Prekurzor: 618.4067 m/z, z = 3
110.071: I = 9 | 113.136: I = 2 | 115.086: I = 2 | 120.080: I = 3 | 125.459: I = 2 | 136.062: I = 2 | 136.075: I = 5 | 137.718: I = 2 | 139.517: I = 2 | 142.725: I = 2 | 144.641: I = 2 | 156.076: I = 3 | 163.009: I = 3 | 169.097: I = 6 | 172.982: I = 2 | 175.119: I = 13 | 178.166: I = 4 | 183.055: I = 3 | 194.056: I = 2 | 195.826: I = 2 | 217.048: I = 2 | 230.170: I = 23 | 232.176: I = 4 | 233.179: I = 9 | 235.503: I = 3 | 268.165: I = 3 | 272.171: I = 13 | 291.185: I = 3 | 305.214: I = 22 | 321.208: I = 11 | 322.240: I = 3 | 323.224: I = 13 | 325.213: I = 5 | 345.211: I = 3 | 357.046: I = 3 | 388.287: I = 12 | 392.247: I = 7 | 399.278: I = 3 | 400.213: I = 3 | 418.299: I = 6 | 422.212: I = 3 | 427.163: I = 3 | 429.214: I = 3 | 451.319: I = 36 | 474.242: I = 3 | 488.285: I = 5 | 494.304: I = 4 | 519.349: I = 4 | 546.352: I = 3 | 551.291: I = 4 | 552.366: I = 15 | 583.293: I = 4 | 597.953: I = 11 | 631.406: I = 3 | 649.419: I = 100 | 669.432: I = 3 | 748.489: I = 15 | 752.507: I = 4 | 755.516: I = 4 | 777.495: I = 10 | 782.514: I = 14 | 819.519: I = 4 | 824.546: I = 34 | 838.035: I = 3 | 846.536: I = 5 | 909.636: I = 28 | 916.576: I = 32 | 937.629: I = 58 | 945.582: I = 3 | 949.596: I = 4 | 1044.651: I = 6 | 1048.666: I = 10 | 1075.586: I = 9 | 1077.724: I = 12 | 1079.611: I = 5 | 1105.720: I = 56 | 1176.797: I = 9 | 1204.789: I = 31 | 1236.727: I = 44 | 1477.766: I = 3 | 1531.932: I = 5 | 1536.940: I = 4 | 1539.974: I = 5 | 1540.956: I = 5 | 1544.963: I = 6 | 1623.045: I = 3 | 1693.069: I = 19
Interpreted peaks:
| m/z | ion |
|---|---|
| 451.319 | y1 |
| 552.366 | y2 |
| 649.419 | y3 |
| 325.213 | y3^2 |
| 748.489 | y4 |
| 819.519 | y5 |
| 916.576 | y6 |
| 392.247 | b1 |
| 824.546 | b2 |
| 937.629 | b3 |
| 1105.720 | b5 |
| 1204.789 | b6 |
| 631.406 | y3-18 |
| 909.636 | a3 |
| 1077.724 | a5 |
| 1176.797 | a6 |
| 169.097 | internal-PA |
| 268.165 | internal-PAV |
| 305.214 | cleaved tag |
Leading candidate: [+304.2071]-SK[+304.2071]IPAVPTK[+304.2071] (confidence 99%)
Theoretical neutral mass: 1852.1968 Da; Mass error: +0.8 ppm; Matched intensity: 55%; Backbone bonds with an ion: 8 of 8; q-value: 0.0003; Protein match: Valine--tRNA ligase, mitochondrial (Vars2, Q3U2A8); Residues: 66-74; Organism: Mus musculus; Precursor neutral mass: 1852.198 Da; Stretches of unproven order: none

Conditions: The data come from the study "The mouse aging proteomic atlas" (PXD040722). Organism of origin: Mus musculus. Sample conditions: strain: C57BL/6J; genotype: wild type; mixed in run: ages 6, 15, 24 and 30 months. Digest: trypsin. Instrument used: Orbitrap Fusion Lumos.